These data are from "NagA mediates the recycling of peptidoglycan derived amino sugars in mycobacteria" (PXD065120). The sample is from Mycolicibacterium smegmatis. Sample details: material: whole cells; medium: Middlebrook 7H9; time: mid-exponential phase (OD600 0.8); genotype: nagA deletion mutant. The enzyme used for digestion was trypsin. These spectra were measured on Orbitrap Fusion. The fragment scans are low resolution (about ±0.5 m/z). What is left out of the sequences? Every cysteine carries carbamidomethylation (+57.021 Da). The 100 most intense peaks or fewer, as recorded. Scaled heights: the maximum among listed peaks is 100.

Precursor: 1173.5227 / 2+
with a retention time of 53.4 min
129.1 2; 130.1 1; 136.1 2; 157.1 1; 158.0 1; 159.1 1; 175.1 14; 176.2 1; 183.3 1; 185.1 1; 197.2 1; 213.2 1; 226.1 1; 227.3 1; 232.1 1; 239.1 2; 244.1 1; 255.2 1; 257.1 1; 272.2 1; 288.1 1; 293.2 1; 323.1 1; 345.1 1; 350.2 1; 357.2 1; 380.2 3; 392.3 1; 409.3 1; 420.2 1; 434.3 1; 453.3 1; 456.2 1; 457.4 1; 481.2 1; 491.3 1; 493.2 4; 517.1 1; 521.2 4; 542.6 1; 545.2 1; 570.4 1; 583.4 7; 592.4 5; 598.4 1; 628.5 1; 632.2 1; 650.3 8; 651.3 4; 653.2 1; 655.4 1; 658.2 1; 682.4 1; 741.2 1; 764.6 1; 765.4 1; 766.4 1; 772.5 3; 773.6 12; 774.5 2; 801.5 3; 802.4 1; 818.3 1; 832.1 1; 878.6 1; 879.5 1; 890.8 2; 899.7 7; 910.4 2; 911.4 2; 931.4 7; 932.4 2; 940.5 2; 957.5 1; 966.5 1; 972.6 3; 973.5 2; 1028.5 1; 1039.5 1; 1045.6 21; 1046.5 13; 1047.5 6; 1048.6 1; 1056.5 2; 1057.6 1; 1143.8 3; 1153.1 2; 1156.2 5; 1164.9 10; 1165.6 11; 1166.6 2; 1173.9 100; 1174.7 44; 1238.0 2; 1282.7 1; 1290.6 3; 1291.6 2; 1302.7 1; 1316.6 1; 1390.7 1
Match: (+42.01)-TIYEHDRVPAGWNDESGSDR (prob. 99%)
PTMs: acetylation on the N-terminus | Molecular formula: C99H144N30O37 | Monoisotopic mass: 2345.0309 Da | Cleavages seen: 11 of 19 | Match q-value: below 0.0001 | Protein match: Fatty acid synthase (MSMEI_4637, I7GCU8) | Stretches of unproven order: T1-I2, H5-D6, P9-N13, G17-D19
Labelled peaks:
136.1	immonium Y
157.1	y_1-H2O+
158.0	y_1-NH3+
175.1	y_1+
239.1	b_2-H2O+
257.1	b_2+
272.2	y_2-H2O+
392.3	a_3+
420.2	b_3+
434.3	y_4+
521.2	y_5+
650.3	y_6+
651.3	y_6+ M+1
765.4	y_7+
773.6	y_14++
801.5	b_6+
802.4	b_6+ M+1
899.7	y_16++
940.5	b_7-NH3+
957.5	b_7+
1028.5	a_8+
1039.5	b_8-NH3+
1045.6	y_18++
1056.5	b_8+
1057.6	b_8+ M+1
1164.9	prec-H2O++
1290.6	y_12+
1291.6	y_12+ M+1